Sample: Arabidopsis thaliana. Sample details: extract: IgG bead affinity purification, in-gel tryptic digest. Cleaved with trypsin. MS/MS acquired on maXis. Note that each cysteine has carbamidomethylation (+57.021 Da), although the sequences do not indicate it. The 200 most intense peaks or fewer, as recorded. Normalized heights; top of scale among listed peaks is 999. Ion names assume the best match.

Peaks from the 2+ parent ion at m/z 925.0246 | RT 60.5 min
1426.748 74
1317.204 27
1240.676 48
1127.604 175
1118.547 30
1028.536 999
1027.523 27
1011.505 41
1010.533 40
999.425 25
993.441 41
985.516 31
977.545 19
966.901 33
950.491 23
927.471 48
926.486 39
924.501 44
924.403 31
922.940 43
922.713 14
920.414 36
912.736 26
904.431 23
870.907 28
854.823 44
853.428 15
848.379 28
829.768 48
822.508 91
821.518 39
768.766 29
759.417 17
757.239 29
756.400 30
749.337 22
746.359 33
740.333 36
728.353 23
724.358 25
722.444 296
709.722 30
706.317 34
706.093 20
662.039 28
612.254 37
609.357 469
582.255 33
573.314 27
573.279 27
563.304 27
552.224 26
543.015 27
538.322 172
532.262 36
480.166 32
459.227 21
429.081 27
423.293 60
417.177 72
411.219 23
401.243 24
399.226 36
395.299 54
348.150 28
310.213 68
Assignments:
310.213 → b3
395.299 → a4
399.226 → internal GLID
423.293 → b4
538.322 → b5
609.357 → b6
722.444 → b7
821.518 → b8
1010.533 → y10-H2O
1011.505 → y10-NH3
1028.536 → y10
1127.604 → y11
1240.676 → y12
1426.748 → y14
Candidates:
  (+26)-LGLIDALVPPGDVLSTSR - uncertain